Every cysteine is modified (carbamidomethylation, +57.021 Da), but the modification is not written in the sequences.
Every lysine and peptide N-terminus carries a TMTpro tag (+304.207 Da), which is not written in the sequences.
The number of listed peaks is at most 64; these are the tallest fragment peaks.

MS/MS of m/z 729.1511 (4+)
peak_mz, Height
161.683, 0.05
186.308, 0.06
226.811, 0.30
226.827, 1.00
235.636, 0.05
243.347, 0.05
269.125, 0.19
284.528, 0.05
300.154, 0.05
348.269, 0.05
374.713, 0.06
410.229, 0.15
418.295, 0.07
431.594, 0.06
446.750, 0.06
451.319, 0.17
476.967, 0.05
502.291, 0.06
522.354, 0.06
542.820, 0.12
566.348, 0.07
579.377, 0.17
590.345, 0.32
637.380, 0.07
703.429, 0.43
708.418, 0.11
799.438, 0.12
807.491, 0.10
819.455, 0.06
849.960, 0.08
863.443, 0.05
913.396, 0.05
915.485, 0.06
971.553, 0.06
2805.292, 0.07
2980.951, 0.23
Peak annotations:
269.125,internal PGN
300.154,internal TPT
418.295,b(1)
451.319,y(1)
522.354,y(2)
579.377,y(3)
590.345,b(3)
703.429,b(4)
708.418,y(4)
799.438,y(13)^2
807.491,y(5)
849.960,y(14)^2
915.485,y(15)^2
971.553,b(7)
ID: LGDLPGNLMTPTILADSAVEGAK with a sodium ion in place of a proton (+21.982 Da) (unlocalised)
Estimated confidence: probable
Protein match: Probable cytosol aminopeptidase (pepA, Q6MH10); Taxon: Bdellovibrio bacteriovorus

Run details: Digestion enzyme: trypsin. The instrument was Orbitrap Fusion Lumos.